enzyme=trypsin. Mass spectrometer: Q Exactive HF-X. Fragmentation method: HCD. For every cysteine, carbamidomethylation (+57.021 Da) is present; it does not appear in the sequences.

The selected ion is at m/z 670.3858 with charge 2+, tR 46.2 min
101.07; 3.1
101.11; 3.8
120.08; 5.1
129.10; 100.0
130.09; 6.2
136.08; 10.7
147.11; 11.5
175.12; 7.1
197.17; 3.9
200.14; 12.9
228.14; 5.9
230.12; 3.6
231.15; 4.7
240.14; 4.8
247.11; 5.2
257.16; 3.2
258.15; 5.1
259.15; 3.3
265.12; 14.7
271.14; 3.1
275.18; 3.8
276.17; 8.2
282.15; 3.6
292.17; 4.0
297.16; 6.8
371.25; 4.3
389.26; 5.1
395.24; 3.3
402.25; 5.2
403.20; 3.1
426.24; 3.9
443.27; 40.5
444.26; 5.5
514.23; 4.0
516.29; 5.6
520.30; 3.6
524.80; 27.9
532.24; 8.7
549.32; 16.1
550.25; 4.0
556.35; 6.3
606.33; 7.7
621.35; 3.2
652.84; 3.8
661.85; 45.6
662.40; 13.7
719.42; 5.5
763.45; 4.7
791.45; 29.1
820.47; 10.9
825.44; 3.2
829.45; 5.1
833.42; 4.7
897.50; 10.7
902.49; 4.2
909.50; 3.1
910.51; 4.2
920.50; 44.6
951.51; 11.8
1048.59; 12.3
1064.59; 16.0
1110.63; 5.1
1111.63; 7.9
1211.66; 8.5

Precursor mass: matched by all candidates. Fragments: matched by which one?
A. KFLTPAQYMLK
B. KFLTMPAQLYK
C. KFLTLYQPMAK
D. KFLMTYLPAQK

D, namely KFLMTYLPAQK. Counting the matched b and y ions gives 7 for A, 9 for B, 7 for C and 15 for D.

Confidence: 0.99
Fragment matches:
147.11	y1
275.18	y2
443.27	y4
556.35	y5
719.42	y6
820.47	y7
951.51	y8
1064.59	y9
1211.66	y10
606.33	y10++
276.17	b2
389.26	b3
520.30	b4
621.35	b5
897.50	b7
129.10	y1-H2O
130.09	y1-NH3
257.16	y2-H2O
258.15	y2-NH3
426.24	y4-NH3
259.15	b2-NH3
371.25	b3-H2O
101.11	a1
297.16	PAQ internal
101.07	Imm-Q
120.08	Imm-F
136.08	Imm-Y